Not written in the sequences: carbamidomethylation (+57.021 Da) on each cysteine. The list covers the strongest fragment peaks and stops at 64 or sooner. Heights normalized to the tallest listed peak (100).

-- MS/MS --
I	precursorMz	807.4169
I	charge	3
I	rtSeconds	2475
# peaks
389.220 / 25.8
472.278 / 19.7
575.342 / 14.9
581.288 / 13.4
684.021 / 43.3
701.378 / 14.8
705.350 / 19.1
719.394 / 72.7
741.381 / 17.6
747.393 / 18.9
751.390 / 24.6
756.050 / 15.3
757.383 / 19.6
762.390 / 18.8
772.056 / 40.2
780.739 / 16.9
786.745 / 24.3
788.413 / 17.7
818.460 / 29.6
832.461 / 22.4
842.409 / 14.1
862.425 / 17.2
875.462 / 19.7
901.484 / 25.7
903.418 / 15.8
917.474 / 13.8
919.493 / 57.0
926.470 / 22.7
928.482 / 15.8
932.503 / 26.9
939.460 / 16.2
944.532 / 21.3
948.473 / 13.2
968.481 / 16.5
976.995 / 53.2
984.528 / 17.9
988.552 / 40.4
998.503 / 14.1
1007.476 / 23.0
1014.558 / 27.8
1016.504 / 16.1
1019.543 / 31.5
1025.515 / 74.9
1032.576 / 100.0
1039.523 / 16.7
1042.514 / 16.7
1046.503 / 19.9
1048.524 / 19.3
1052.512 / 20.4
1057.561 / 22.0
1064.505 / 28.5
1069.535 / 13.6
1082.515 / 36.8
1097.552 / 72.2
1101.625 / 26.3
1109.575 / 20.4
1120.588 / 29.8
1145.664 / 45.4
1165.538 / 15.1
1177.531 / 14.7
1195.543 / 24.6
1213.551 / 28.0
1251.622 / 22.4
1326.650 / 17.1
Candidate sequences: not identified
Neutral mass: 2419.229 Da

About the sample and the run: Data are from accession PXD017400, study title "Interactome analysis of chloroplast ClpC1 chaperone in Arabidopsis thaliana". The sample under study is from Arabidopsis thaliana. Recorded for this sample: material: rosette leaf, StrepTactin affinity eluate. Digestion enzyme: trypsin. Acquired on Q Exactive.